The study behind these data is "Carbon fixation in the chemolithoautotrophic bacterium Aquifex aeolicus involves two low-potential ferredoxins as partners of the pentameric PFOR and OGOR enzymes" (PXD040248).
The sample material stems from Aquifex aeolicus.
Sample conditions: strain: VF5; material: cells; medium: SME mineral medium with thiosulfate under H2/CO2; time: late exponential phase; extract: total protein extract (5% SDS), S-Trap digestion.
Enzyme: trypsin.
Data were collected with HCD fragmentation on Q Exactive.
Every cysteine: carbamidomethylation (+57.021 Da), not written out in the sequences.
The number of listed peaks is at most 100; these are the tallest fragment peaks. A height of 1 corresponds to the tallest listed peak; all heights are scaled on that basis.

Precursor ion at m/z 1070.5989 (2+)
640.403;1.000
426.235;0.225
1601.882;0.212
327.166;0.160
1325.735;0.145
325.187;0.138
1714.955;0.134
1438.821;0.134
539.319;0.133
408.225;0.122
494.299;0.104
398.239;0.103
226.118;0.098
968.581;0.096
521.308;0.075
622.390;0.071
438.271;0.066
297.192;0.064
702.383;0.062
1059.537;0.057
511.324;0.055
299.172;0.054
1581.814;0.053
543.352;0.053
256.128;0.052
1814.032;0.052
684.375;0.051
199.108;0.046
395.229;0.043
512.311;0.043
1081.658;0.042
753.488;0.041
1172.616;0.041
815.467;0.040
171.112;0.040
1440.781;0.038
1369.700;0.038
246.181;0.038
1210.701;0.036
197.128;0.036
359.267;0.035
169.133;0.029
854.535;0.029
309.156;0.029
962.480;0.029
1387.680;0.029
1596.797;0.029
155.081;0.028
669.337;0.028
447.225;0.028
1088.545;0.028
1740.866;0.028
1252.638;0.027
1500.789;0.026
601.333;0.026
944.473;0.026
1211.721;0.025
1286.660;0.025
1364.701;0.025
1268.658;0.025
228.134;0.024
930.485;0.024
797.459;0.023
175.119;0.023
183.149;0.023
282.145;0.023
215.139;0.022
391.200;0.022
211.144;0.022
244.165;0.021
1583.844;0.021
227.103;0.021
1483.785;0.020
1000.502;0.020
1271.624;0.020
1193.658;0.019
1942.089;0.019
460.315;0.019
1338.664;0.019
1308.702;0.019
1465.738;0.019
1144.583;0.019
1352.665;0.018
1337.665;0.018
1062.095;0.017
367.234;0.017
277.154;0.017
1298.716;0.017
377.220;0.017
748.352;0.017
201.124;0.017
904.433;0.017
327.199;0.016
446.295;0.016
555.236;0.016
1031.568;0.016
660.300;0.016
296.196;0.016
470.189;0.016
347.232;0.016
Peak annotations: [(246.181, "y2 +VK"), (359.267, "y3 +L"), (446.295, "y4 +S"), (543.352, "y5 +P"), (640.403, "y6 +P"), (753.488, "y7 +L"), (854.535, "y8 +T"), (968.581, "y9 +N"), (1081.658, "y10 +I"), (1210.701, "y11 +E"), (1325.735, "y12 +D"), (1438.821, "y13 +L"), (1601.882, "y14 +Y"), (1714.955, "y15 +I"), (1814.032, "y16 +V"), (1942.089, "y18 +GA"), (199.108, "b2 +TP"), (256.128, "b3 +G"), (327.166, "b4 +A"), (426.235, "b5 +V"), (539.319, "b6 +I"), (702.383, "b7 +Y"), (815.467, "b8 +L"), (930.485, "b9 +D"), (1059.537, "b10 +E"), (1172.616, "b11 +I"), (1286.660, "b12 +N"), (1500.789, "b14 +TL"), (622.390, "y6-H2O"), (1308.702, "y12-NH3"), (309.156, "b4-H2O"), (408.225, "b5-H2O"), (521.308, "b6-H2O"), (684.375, "b7-H2O"), (797.459, "b8-H2O"), (1268.658, "b12-H2O"), (1369.700, "b13-H2O"), (1483.785, "b14-NH3"), (171.112, "a2"), (228.134, "a3"), (299.172, "a4"), (398.239, "a5"), (511.324, "a6"), (1062.095, "prec-NH3(2+)"), (155.081, "internal PG"), (183.149, "internal LP-CO"), (197.128, "internal TL-H2O"), (201.124, "internal SL"), (211.144, "internal LP"), (215.139, "internal TL"), (226.118, "internal PGA"), (277.154, "internal IY"), (282.145, "internal PPS"), (325.187, "internal PGAV"), (395.229, "internal LPPS"), (438.271, "internal PGAVI"), (494.299, "internal PPSLV"), (601.333, "internal PGAVIY")]
Candidate peptides:
  TPGAVIYLDEINTLPPSLVK (99%)
Mods: none
Elemental formula: C99H162N22O30
Calculated mass: 2139.1827 Da
Explained intensity: 81%
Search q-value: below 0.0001
Protein match: ATPase dynein-related AAA domain-containing protein (aq_2011, O67811)
Location: 719-738
Residues whose order the peaks leave open: T1-P2, V19-K20